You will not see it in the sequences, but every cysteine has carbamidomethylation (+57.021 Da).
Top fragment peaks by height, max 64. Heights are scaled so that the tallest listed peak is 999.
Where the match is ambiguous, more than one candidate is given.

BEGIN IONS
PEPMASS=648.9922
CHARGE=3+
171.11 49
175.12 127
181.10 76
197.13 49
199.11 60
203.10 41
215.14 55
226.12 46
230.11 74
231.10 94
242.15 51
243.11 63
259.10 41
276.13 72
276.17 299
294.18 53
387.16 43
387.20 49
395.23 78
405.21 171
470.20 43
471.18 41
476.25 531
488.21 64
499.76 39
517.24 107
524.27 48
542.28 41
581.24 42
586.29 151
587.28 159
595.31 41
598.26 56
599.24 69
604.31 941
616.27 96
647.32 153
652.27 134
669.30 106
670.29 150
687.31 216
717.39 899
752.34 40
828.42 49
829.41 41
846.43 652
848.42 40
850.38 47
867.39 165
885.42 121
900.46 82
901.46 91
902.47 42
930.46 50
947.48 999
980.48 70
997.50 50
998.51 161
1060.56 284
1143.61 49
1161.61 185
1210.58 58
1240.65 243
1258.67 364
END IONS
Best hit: GSNQTQAPTLTEIQAETR (confidence 0.99)
Precursor error: -0.0 ppm; Share of listed intensity explained: 85%; Cleavages seen: 15 of 17; Precursor neutral mass: 1943.955 Da; Order not fixed by the main ion series: G1-N3
Fragment annotation: 175.12 [y1], 276.17 [y2], 405.21 [y3], 476.25 [y4], 604.31 [y5], 717.39 [y6], 846.43 [y7], 947.48 [y8], 1060.56 [y9], 1161.61 [y10], 1258.67 [y11], 259.10 [b3], 387.16 [b4], 488.21 [b5], 616.27 [b6], 687.31 [b7], 387.20 [y3-H2O], 230.11 [y4-NH3++], 586.29 [y5-H2O], 587.28 [y5-NH3], 828.42 [y7-H2O], 829.41 [y7-NH3], 930.46 [y8-NH3], 1143.61 [y10-H2O], 1240.65 [y11-H2O], 470.20 [b5-H2O], 471.18 [b5-NH3], 598.26 [b6-H2O], 599.24 [b6-NH3], 669.30 [b7-H2O], 670.29 [b7-NH3], 867.39 [b9-H2O], 980.48 [b10-H2O], 1210.58 [b12-H2O], 171.11 [int. PT-CO], 181.10 [int. PT-H2O], 197.13 [int. TL-H2O], 199.11 [int. PT], 203.10 [int. TE-CO], 215.14 [int. TL], 231.10 [int. TE], 242.15 [int. IQ], 243.11 [int. NQ], 542.28 [int. PTLTE]

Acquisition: Species listed for the study: Spodoptera frugiperda and Trichoplusia ni. Recorded for this sample: strain: High Five; material: cells; extract: tryptic peptides, high pH reversed-phase prefractionated; method: MaxQuant Andromeda peak list, HCD FTMS. Peptides were generated by digestion with trypsin. Peaks come from MaxQuant's processed lists, in which most multiply charged fragments are given as 1+.